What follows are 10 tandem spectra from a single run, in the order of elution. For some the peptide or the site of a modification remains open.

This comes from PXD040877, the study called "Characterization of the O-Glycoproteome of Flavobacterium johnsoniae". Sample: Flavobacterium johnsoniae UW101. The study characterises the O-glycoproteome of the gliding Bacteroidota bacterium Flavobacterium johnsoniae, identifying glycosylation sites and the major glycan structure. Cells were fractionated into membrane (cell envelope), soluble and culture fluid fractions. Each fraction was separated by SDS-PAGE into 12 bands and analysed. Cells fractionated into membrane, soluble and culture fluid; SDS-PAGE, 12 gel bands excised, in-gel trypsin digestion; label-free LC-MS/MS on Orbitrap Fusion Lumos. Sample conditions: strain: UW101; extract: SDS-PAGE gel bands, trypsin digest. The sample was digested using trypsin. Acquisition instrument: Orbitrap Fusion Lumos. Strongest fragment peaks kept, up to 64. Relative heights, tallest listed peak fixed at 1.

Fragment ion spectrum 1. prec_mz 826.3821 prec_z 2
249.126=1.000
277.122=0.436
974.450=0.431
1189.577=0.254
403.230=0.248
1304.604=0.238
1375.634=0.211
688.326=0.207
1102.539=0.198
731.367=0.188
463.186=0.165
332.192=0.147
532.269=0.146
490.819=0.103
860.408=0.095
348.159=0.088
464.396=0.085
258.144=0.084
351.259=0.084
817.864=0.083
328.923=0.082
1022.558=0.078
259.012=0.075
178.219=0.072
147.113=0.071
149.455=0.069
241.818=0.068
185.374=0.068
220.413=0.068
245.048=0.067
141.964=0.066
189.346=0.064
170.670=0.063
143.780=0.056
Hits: {"M(diox)IADSKNEAQEAGQK": "very likely"}
Chemical formula: C65H110N20O28S
Intensity explained: 79%
Cleavages seen: 11 of 14
Taxon: Flavobacterium johnsoniae
Order not shown by the fragments: M1-I2, A9-Q10, G13-Q14
Assigned peaks:
y1: 147.113
y3: 332.192
y4: 403.230
y5: 532.269
y7: 731.367
y8: 860.408
y9: 974.450
y10: 1102.539
y11: 1189.577
y12: 1304.604
y13: 1375.634
y13++: 688.326
b2: 277.122
b3: 348.159
b4: 463.186
y2-NH3: 258.144
a2: 249.126
precursor-NH3++: 817.864

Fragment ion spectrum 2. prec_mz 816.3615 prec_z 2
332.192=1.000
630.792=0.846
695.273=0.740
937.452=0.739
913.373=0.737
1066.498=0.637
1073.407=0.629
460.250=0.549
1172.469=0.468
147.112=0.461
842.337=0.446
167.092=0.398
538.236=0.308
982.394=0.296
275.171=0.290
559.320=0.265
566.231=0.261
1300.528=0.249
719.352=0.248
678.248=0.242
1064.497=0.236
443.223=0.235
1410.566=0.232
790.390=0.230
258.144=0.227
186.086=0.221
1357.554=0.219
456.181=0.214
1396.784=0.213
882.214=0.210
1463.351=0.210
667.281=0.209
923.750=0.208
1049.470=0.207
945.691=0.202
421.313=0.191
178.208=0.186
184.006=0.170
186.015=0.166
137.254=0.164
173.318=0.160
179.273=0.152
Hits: {"ANGEH(cam)EFAC(cam)VQGQK": "likely"}
Assigned peaks:
y1: 147.112
y2: 275.171
y3: 332.192
y4: 460.250
y5: 559.320
y6: 719.352
y7: 790.390
y8: 937.452
y9: 1066.498
y10++: 630.792
b2: 186.086
b5: 566.231
b6: 695.273
b7: 842.337
b8: 913.373
b9: 1073.407
b10: 1172.469
b11: 1300.528
b12: 1357.554
y2-NH3: 258.144
y4-NH3: 443.223
y9-NH3: 1049.470
b6-NH3: 678.248
a5: 538.236
a6: 667.281

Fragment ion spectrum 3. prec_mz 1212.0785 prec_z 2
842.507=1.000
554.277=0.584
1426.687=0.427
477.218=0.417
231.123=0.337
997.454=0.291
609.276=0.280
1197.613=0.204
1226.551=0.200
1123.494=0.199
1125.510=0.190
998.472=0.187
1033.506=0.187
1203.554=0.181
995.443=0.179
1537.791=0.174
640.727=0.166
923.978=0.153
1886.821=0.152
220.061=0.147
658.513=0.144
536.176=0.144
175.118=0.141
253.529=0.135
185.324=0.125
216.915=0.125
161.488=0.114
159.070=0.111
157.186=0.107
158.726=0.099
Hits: {"NDKHNFQLTVTGAPQW(diox)HNQR": "toss-up"}
Assigned peaks:
y1: 175.118
y4: 554.277
y7: 997.454
y9: 1125.510
y10: 1226.551
y17++: 1033.506
b5: 609.276
b10: 1197.613
b13: 1426.687
b4-H2O: 477.218
b17-NH3++: 995.443
precursor-NH3++: 1203.554

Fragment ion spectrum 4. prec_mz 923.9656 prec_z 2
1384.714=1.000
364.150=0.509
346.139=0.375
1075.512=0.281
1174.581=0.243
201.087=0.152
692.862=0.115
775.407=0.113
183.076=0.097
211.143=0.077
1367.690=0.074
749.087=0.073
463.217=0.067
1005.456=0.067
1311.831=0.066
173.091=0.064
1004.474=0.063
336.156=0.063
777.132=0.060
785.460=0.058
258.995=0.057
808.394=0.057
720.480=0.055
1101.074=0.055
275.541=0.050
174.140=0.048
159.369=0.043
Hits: {"(+26)-SSYVPLVANDSAENKAR": "toss-up"}
Assigned peaks:
y7: 775.407
y9: 1004.474
y10: 1075.512
y11: 1174.581
y13: 1384.714
y13++: 692.862
b2: 201.087
b3: 364.150
b4: 463.217
y13-NH3: 1367.690
b2-H2O: 183.076
b3-H2O: 346.139
a2: 173.091
a3: 336.156
PL internal: 211.143

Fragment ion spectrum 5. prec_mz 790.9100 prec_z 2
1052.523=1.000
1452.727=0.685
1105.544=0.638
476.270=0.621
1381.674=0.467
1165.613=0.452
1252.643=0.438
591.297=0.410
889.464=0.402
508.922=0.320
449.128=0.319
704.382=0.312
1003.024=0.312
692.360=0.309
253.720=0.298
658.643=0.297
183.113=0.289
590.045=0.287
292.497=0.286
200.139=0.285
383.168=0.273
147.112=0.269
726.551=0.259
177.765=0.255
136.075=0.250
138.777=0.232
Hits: {"KAESLYNALDE(me)SVK": "very likely"}
Chemical formula: C69H113N17O25
Intensity explained: 69%
Cleavages seen: 10 of 13
Taxon: Flavobacterium johnsoniae
Order not shown by the fragments: N7-A8, E11-V13
Assigned peaks:
y1: 147.112
y4: 476.270
y5: 591.297
y6: 704.382
y8: 889.464
y9: 1052.523
y10: 1165.613
y11: 1252.643
y12: 1381.674
y13: 1452.727
b2: 200.139
b6: 692.360
b10: 1105.544
b2-NH3: 183.113
imm. Y: 136.075

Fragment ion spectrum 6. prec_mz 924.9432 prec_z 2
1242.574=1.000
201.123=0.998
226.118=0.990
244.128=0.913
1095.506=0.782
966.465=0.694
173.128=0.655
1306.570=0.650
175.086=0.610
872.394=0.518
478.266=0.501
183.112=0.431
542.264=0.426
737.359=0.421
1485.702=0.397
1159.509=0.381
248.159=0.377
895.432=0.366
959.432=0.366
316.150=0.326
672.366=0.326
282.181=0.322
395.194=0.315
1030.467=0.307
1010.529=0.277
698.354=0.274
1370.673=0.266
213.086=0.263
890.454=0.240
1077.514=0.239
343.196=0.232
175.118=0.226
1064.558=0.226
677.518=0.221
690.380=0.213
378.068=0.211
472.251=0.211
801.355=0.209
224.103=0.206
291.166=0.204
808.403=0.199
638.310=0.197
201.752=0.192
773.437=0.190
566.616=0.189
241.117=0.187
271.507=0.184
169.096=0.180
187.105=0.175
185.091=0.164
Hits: {"VTVDKFEASAGW(ox)FM(ox)TK": "likely"}
Assigned peaks:
y2: 248.159
y3: 395.194
y4: 542.264
y6: 801.355
y7: 872.394
y8: 959.432
y9: 1030.467
y10: 1159.509
y11: 1306.570
b2: 201.123
b6: 690.380
b8: 890.454
y4-CH4SO: 478.266
y6-CH4SO: 737.359
y8-CH4SO: 895.432
y9-CH4SO: 966.465
y10-CH4SO: 1095.506
y11-CH4SO: 1242.574
y12-CH4SO: 1370.673
y13-CH4SO: 1485.702
b2-H2O: 183.112
b3-H2O: 282.181
b6-H2O: 672.366
a2: 173.128
TVD internal: 316.150
VDK internal: 343.196

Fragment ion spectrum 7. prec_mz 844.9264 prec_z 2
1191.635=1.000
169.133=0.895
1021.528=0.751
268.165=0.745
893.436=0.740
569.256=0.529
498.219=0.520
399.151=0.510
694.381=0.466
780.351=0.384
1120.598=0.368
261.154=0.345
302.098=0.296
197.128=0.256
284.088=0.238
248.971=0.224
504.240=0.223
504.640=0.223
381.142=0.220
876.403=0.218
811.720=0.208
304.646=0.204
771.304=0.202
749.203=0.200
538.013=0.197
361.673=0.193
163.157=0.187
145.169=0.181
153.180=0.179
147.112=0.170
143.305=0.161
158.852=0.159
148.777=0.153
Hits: {"(ac)-SGDPVAVKLFEENNK": "very likely"}
Chemical formula: C74H117N19O26
Intensity explained: 77%
Cleavages seen: 10 of 14
Taxon: Flavobacterium johnsoniae
Order not shown by the fragments: S1-D3, F10-E11, E12-N13
Assigned peaks:
y1: 147.112
y2: 261.154
y4: 504.240
y6: 780.351
y7: 893.436
y8: 1021.528
y9: 1120.598
y10: 1191.635
y12++: 694.381
b3: 302.098
b4: 399.151
b5: 498.219
b6: 569.256
y7-NH3: 876.403
b3-H2O: 284.088
b4-H2O: 381.142
PV-CO internal: 169.133
PV internal: 197.128
PVA internal: 268.165

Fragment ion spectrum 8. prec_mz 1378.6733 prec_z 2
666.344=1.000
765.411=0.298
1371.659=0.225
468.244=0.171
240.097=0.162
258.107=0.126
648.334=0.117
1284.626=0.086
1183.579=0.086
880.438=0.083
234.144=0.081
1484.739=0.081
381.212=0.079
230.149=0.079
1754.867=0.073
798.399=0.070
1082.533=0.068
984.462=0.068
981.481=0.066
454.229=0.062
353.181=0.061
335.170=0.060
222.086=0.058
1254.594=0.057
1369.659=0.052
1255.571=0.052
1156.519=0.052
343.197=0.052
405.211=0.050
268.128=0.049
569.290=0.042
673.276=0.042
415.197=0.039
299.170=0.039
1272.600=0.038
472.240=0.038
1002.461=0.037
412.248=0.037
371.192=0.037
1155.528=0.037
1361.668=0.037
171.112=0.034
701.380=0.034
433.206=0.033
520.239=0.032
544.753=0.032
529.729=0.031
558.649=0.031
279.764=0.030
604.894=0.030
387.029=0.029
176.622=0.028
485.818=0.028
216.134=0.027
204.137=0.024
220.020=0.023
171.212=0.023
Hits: {"(ac)-NTITKTDADGNVISTTTTDVPTSFSK": "very likely"}
Chemical formula: C116H190N30O47
Intensity explained: 82%
Cleavages seen: 18 of 25
Taxon: Flavobacterium johnsoniae
Order not shown by the fragments: N1-T2, K5-T6, D7-D9, G10-V12, S25-K26
Assigned peaks:
y2: 234.144
y3: 381.212
y4: 468.244
y5: 569.290
y6: 666.344
y7: 765.411
y8: 880.438
y9: 981.481
y10: 1082.533
y11: 1183.579
y12: 1284.626
y13: 1371.659
y14: 1484.739
y17: 1754.867
b2: 258.107
b3: 371.192
b4: 472.240
b6: 701.380
b9: 1002.461
b12: 1272.600
y2-H2O: 216.134
y6-H2O: 648.334
b2-H2O: 240.097
b3-H2O: 353.181
b4-H2O: 454.229
b7-H2O: 798.399
b9-H2O: 984.462
b11-H2O: 1155.528
b12-H2O: 1254.594
b12-NH3: 1255.571
a3: 343.197
precursor-H2O++: 1369.659
TK internal: 230.149
PTSF internal: 433.206
PTSFS internal: 520.239

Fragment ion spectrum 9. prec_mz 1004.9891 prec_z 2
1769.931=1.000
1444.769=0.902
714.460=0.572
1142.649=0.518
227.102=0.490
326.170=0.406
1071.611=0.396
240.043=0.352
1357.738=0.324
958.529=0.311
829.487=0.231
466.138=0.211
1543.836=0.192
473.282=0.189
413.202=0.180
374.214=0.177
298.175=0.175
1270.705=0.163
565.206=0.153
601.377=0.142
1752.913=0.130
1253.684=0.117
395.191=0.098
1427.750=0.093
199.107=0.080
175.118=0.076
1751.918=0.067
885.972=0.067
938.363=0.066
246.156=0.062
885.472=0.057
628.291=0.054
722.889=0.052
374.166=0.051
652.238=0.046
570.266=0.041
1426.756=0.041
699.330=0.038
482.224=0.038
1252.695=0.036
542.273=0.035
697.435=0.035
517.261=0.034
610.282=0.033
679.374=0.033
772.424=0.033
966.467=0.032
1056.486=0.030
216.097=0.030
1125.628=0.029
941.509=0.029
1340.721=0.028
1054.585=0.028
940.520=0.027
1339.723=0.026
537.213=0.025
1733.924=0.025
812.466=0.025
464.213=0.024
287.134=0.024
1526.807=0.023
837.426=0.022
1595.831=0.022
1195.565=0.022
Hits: none found

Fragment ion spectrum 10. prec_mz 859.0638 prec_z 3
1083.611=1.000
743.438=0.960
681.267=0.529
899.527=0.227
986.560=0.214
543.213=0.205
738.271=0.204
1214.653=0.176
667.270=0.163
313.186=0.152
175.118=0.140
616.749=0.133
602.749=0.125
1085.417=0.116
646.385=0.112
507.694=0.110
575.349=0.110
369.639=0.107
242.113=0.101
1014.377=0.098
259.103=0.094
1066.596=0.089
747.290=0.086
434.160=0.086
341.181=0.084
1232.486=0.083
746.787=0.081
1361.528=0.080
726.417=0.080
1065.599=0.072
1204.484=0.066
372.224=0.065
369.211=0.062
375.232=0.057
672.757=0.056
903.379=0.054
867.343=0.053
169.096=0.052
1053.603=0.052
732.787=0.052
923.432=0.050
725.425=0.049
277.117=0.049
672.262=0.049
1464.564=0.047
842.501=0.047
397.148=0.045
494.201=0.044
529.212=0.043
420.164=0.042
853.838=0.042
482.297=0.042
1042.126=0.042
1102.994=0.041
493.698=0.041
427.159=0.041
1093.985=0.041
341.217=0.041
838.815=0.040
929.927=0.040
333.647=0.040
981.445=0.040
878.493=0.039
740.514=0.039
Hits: {"SGNLNVDEFAFEMPSGVPASLLSR with a calcium ion in place of two protons (+37.947 Da) (unlocalised)": "very likely"}
Taxon: Flavobacterium johnsoniae
Assigned peaks:
y1: 175.118
y3: 375.232
y5: 575.349
y6: 646.385
y7: 743.438
y7++: 372.224
y8: 842.501
y9: 899.527
y10: 986.560
y11: 1083.611
y12: 1214.653
b3: 259.103
b7: 738.271
b9: 1014.377
b10: 1085.417
b11: 1232.486
b12: 1361.528
y7-H2O: 725.425
y7-NH3: 726.417
y11-H2O: 1065.599
y20-NH3++: 1093.985
a11: 1204.484
PA internal: 169.096
PSG internal: 242.113
EF internal: 277.117
PSGV internal: 341.181
PASL internal: 369.211
PASLL internal: 482.297
y11-H2O isotope: 1066.596